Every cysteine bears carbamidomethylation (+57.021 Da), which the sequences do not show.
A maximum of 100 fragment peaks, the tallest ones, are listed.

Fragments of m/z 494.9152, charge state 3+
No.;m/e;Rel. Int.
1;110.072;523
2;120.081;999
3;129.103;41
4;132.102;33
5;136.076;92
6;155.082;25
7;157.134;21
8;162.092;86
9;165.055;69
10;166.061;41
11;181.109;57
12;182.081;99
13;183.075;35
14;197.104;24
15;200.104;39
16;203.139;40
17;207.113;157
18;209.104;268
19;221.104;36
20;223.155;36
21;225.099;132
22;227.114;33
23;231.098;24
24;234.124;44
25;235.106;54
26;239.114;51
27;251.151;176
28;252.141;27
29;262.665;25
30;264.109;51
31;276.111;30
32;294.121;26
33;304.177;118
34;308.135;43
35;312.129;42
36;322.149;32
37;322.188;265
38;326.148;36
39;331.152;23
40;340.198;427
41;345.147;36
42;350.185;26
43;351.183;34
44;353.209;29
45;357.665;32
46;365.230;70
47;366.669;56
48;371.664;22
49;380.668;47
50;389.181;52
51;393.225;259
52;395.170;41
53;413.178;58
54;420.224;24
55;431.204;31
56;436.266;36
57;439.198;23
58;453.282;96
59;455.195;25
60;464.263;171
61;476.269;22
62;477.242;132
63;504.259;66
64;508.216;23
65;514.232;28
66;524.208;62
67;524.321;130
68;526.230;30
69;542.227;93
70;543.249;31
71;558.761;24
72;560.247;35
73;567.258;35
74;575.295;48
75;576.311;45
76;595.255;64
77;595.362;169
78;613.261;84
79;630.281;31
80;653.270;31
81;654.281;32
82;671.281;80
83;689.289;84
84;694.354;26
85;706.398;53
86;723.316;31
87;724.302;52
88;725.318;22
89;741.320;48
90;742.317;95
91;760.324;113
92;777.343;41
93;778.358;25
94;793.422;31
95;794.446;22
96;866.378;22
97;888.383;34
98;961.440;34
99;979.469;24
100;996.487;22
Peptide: FSSHTEAQAAIHAL (confidence 0.99)
Molecular formula: C65H99N19O21
Source protein: CUGBP Elav-like family member 5 (CELF5, Q8N6W0)
Location: 181-194
Neutral mass: 1481.724 Da
Order not fixed by the main ion series: F1-S2, S3-T5
Assigned peaks:
mz,ion
110.072,immonium H
120.081,immonium F
132.102,y1
181.109,internal HA-CO
197.104,internal SH-CO
200.104,internal AQ
203.139,y2
207.113,a2
209.104,internal HA
221.104,internal HT-H2O
223.155,internal IH-CO
225.099,internal SH
231.098,internal TE
235.106,b2
239.114,internal HT
251.151,internal IH
262.665,y5²⁺
294.121,internal SSH-H2O
308.135,internal SHT-H2O
312.129,internal SSH
322.188,y3-H2O
326.148,internal SHT
340.198,y3
345.147,b6²⁺
371.664,b7-H2O²⁺
380.668,b7²⁺
393.225,internal AAIH
413.178,internal SSHT
453.282,y4
504.259,y10-NH3²⁺
524.321,y5
560.247,b5
595.362,y6
671.281,b6-H2O
689.289,b6
706.398,y7-NH3
742.317,b7-H2O
760.324,b7
794.446,y8
888.383,b8

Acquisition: Origin (species): Homo sapiens. The data were collected using HCD fragmentation.